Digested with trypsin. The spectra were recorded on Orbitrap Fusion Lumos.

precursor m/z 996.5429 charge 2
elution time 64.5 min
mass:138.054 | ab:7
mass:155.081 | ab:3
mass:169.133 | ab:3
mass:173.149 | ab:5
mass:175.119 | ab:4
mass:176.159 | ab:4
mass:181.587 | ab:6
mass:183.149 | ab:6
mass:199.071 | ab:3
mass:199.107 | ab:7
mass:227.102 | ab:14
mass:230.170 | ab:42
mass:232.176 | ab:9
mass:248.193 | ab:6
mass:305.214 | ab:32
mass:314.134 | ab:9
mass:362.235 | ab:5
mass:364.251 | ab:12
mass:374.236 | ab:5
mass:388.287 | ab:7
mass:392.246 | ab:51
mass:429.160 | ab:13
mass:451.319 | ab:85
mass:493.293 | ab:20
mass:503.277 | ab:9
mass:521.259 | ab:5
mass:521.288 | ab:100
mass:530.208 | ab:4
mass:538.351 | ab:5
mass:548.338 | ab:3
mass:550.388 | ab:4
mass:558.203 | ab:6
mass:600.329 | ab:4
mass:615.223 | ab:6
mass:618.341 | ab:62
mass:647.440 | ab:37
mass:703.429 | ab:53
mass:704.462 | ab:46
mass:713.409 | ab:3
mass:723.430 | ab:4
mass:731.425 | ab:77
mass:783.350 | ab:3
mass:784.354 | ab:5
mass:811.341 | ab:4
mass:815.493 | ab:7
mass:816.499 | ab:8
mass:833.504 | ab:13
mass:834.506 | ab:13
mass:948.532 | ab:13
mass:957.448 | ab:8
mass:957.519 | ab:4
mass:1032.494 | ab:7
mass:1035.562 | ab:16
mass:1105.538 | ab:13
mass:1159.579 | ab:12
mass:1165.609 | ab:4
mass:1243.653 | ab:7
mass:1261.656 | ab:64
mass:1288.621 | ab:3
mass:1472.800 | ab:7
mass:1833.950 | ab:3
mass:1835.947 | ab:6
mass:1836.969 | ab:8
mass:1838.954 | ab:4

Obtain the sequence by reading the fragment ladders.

Since the precursor at m/z 996.5429 has charge 2+, its neutral mass is 1991.071 Da.

y series, C-terminal end first, starting from the mass of water plus a proton (19.018):
y1 451.319: +432.301 = K(+304.21)
y2 550.388: +99.069 = V
y3 647.440: +97.052 = P
y4 704.462: +57.022 = G
y5 833.504: +129.042 = E
y6 948.532: +115.028 = a mass that would fit D
y7 1035.562: +87.030 = S
y9 1261.656: +226.094 = tentatively E + P, order unknown
Remainder from the last y ion to MH+: 730.42 = residues left unassigned

b-ion ladder, read starting at the N-terminus, from a single proton (1.007):
b1 392.246: +391.239 = S with the terminal +304.21
b2 521.288: +129.042 = E
b3 618.341: +97.053 = P
b4 731.425: +113.084 = L/I
b6 957.519: +226.094 = tentatively E + P, order unknown
b8 1159.579: +202.060 = tentatively A + M, or D + S, order unknown
b9 1288.621: +129.042 = E

From these steps alone: (tmtpro)-SEPL<gap 226.094>S<gap 115.028>EGPVK(tmtpro). L stands for leucine or isoleucine, which have the same mass.

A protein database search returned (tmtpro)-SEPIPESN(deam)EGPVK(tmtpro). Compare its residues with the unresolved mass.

Gap 226.094 -> PE (226.095)
Gap 115.028 -> N(deam) (115.027)
Total: 1991.071 Da calculated, 1991.071 Da from the precursor.

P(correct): 0.99
Labelled peaks:
155.08	internal GP
199.11	internal EP-CO
227.10	internal EP
305.21	cleaved tag
314.13	internal PES
364.25	a1
392.25	b1
429.16	internal PESN(deam)
451.32	y1
493.29	a2
503.28	b2-H2O
521.29	b2
550.39	y2
558.20	internal PESN(deam)E
600.33	b3-H2O
615.22	internal PESN(deam)EG
618.34	b3
647.44	y3
703.43	a4
704.46	y4
713.41	b4-H2O
731.43	b4
815.49	y5-H2O
833.50	y5
834.51	y5 isotope
948.53	y6
957.52	b6
1035.56	y7
1159.58	b8
1243.65	y9-H2O
1261.66	y9
1288.62	b9